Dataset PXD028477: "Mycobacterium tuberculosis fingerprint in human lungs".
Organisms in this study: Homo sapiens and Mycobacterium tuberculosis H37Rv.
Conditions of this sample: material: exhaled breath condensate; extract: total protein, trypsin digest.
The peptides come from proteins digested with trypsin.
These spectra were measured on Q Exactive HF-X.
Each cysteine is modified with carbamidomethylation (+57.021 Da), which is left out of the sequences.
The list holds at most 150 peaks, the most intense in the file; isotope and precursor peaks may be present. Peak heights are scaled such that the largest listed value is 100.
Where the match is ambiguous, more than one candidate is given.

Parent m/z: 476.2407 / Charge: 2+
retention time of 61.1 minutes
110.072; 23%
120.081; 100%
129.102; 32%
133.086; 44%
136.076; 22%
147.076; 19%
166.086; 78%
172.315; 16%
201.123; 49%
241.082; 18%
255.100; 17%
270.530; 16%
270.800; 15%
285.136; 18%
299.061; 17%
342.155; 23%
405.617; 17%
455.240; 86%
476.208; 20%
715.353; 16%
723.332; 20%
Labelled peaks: 166.086 (y1) | 285.136 (b2) | 342.155 (b3) | 455.240 (b4) | 715.353 (b6) | 110.072 (imm(H)) | 120.081 (imm(F)) | 136.076 (imm(Y))
Proposed peptides:
* HFGLPYAF | very strong, 99%
Elemental formula: C49H62N10O10 | Calculated monoisotopic mass: 950.4650 Da | Matched intensity: 55% | Protein: Aminopeptidase N (pepN, L7N655) | Protein positions: 244-251 | Taxon: Mycobacterium tuberculosis | Specificity: one end was not made by the enzyme | Residues the ladder does not order: H1-F2, P5-Y6